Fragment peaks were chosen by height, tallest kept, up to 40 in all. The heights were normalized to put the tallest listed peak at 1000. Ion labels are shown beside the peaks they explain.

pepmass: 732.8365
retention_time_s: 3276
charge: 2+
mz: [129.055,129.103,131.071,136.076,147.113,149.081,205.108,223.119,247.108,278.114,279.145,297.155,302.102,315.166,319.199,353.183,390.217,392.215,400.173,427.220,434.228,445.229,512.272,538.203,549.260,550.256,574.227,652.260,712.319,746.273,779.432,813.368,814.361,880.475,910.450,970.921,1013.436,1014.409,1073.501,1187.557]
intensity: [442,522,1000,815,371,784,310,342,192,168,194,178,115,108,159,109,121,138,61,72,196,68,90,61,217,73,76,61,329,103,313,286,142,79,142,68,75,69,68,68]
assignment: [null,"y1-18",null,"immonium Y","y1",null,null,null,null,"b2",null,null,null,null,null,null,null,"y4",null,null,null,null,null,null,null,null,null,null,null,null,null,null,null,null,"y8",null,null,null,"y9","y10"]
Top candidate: YNNYEEFISASK (very likely, 90%)
Mods: none; Precursor error: +1.1 ppm; Explained intensity: 26%; Cleavages seen: 5 of 11; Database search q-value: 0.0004; Taxon: Plasmodium falciparum; Measured neutral mass: 1463.658 Da; Order not shown by the fragments: Y1-N2, E5-I8, S9-S11

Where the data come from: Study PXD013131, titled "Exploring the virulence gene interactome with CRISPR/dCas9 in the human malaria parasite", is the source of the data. The sample comes from Plasmodium falciparum 3D7. Sample conditions: strain: 3D7. The digesting enzyme was trypsin. Acquisition: HCD on Q Exactive HF-X.